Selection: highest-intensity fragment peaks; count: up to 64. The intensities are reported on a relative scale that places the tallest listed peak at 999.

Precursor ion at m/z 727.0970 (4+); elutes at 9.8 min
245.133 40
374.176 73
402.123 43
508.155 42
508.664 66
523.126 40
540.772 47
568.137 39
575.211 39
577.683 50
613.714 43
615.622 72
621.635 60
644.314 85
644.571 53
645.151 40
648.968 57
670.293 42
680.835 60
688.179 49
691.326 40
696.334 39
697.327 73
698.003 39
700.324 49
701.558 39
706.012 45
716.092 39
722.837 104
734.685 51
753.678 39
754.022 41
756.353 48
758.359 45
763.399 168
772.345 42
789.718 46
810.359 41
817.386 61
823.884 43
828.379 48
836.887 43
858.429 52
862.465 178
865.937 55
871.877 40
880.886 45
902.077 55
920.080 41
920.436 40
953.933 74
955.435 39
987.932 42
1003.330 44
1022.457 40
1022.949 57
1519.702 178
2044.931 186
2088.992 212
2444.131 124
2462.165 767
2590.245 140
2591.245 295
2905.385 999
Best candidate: WEKPFEPENTKEEDFHVDATTTVR (confidence 90%)
Mods: none
Formula: C129H189N33O44
Calculated mass: 2904.3566 Da
Mass error: +0.8 ppm
Share of listed intensity explained: 59%
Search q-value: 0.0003
Observed mass: 2904.359 Da
Stretches of unproven order: W1-E2, P4-E6, P7-E8, N9-K11, E13-F15, D18-R24
Annotated peaks:
y7	763.399
y8	862.465
y13	1519.702
y16^3	621.635
y18	2088.992
y21	2462.165
y22	2590.245
b6	817.386
b12^2	758.359
b15^2	953.933
b16^2	1022.457
y21-H2O	2444.131
b14-NH3^2	871.877
precursor-NH3^4	722.837
precursor	2905.385
y22 13C	2591.245

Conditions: The peptides come from proteins digested with trypsin.